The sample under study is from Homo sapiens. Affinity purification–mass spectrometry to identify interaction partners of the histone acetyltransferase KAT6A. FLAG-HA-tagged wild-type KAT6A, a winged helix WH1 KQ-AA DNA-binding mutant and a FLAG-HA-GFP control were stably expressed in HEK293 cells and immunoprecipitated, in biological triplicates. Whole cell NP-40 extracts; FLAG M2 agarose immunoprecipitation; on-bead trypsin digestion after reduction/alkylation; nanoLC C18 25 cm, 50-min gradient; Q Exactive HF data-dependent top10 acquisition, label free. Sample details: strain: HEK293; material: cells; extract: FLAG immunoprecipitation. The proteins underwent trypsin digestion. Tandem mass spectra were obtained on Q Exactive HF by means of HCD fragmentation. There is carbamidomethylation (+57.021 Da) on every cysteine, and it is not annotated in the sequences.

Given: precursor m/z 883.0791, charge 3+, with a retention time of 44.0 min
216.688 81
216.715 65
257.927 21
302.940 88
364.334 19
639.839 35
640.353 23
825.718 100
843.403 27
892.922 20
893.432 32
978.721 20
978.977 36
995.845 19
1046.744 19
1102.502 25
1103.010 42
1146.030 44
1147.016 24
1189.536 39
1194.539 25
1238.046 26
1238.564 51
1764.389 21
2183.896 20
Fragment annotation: y7 = 843.403; y17 2+ = 892.922; y19 2+ = 978.977; y21 2+ = 1102.502; y22 2+ = 1146.030; y23 2+ = 1189.536; y24 2+ = 1238.046; y17 2+ isotope = 893.432; y21 2+ isotope = 1103.010
Sequence: TAPSSSCTAVASAASRPDSTHMVEAR
ID confidence: tentative
Competing matches: none in contention
Observed mass: 2646.215 Da